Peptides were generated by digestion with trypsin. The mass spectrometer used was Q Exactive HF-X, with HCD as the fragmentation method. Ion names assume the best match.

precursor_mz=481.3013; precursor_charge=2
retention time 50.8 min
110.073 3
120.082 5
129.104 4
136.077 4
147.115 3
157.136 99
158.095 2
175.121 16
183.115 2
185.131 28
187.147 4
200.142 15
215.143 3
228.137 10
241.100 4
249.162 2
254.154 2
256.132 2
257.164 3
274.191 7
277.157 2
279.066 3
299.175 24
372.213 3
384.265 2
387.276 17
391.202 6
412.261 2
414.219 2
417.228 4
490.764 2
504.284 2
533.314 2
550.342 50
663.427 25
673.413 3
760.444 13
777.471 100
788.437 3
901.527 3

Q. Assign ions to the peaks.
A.
m/z 175.12: y1
m/z 274.19: y2
m/z 387.28: y3
m/z 550.34: y4
m/z 663.43: y5
m/z 777.47: y6
m/z 185.13: b2
m/z 299.18: b3
m/z 412.26: b4
m/z 158.10: y1-NH3
m/z 257.16: y2-NH3
m/z 533.31: y4-NH3
m/z 760.44: y6-NH3
m/z 157.14: a2
m/z 384.27: a4
m/z 200.14: int IN-CO
m/z 228.14: int IN
m/z 249.16: int LY-CO
m/z 277.16: int LY
m/z 391.20: int NLY
m/z 136.08: Imm-Y

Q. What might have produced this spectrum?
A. AINLYIVR
Posterior probability: 0.99

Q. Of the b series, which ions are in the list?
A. b2, b3 and b4.

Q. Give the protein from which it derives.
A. Histidine phosphatase family protein (KII88_06410, A0AB35FZK0, Leuconostoc gelidum), residues 2 to 9 (not unique: other genes encoding it, 1).